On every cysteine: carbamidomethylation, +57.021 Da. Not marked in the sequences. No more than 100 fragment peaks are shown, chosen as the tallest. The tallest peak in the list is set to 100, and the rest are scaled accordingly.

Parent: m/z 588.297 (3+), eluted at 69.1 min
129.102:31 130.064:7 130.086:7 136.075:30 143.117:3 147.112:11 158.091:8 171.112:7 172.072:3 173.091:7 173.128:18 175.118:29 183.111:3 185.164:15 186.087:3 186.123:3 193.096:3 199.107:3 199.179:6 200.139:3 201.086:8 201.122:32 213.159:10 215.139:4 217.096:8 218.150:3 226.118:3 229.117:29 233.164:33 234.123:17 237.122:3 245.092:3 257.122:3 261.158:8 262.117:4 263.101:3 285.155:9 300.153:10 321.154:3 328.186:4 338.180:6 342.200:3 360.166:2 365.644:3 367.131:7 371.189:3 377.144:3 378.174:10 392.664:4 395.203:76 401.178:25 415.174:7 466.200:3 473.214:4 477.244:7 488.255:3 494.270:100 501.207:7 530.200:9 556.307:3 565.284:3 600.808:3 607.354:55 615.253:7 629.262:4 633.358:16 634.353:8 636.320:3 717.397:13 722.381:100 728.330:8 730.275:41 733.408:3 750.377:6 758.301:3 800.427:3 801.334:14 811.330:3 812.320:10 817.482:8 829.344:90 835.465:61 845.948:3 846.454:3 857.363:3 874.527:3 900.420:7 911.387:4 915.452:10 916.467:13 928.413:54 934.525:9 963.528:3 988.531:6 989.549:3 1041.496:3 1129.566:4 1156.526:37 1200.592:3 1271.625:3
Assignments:
- 136.08: imm Y
- 158.09: y1-NH3
- 173.09: a2
- 175.12: y1
- 185.16: internal VL-CO
- 201.09: b2
- 201.12: internal LD-CO
- 213.16: internal VL
- 229.12: internal LD
- 321.15: y2-NH3
- 328.19: internal VLD
- 338.18: y2
- 342.20: internal LDI
- 365.64: b6²⁺
- 378.17: y3-NH3
- 395.20: y3
- 415.17: b7²⁺
- 466.20: internal HNDV
- 473.21: a4
- 477.24: y4-NH3
- 494.27: y4
- 501.21: b4
- 530.20: internal YHND
- 607.35: y5
- 615.25: b5
- 722.38: y6
- 730.28: b6
- 811.33: b7-H2O
- 812.32: b7-NH3
- 829.34: b7
- 835.47: y7
- 900.42: a8
- 911.39: b8-NH3
- 928.41: b8
- 934.53: y8
- 1041.50: b9
- 1156.53: b10
Matches:
#1 AEYHNDVVLDIVGYR: very high, 99%
Modified residues: none
Molecular formula: C79H119N21O25
Calculated mass: 1761.8686 Da
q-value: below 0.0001
Protein: 2-oxoglutarate dehydrogenase, mitochondrial (A0A7M7QGC6)
Position in protein: 497-511
Precursor neutral mass: 1761.869 Da
Order not fixed by the main ion series: A1-E2, Y3-H4

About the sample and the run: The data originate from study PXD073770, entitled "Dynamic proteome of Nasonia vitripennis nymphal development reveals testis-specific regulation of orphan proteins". This sample is of Nasonia vitripennis origin. Digestion was done with trypsin. The instrument was Q Exactive HF.